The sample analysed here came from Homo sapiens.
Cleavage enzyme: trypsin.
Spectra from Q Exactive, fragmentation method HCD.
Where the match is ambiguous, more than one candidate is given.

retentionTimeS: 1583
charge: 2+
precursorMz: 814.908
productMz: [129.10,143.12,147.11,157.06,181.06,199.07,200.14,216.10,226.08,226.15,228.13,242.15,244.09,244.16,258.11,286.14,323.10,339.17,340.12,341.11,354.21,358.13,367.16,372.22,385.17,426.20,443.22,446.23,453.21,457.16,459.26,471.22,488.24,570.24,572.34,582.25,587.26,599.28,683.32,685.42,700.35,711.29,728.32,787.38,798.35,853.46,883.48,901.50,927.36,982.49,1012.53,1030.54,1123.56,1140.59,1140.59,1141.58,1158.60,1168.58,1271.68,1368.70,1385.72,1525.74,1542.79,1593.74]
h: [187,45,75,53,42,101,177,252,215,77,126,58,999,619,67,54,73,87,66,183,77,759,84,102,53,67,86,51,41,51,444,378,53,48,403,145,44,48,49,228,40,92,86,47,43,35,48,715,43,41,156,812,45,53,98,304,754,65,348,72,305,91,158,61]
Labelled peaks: 244.09 is b2; 1030.54 is y9; 358.13 is b3; 1158.60 is y10; 901.50 is y8; 244.16 is y2; 459.26 is y4; 572.34 is y5; 471.22 is b4; 1271.68 is y11; 1385.72 is y12; 1141.58 is y10-NH3; 216.10 is a2; 685.42 is y6; 226.08 is b2-H2O; 129.10 is y1-H2O; 341.11 is b3-NH3; 200.14 is internal NL-CO; 1012.53 is y9-H2O; 582.25 is b5-NH3; 228.13 is internal NL; 372.22 is y3; 1140.59 is y10-H2O; 711.29 is b6-NH3; 728.32 is b6; 443.22 is a4; 354.21 is y3-H2O; 226.15 is y2-H2O; 147.11 is y1; 1368.70 is y12-NH3; 258.11 is internal QE; 340.12 is b3-H2O; 242.15 is internal LQ; 883.48 is y8-H2O; 599.28 is b5; 927.36 is b8-NH3; 453.21 is b4-H2O
Possible sequences:
1. NENLQESEILSQPK	very high, 99%
Elemental formula: C68H113N19O27
Protein match: Partner and localizer of BRCA2 (PALB2, Q86YC2)
Taxon: Homo sapiens
Precursor neutral mass: 1627.801 Da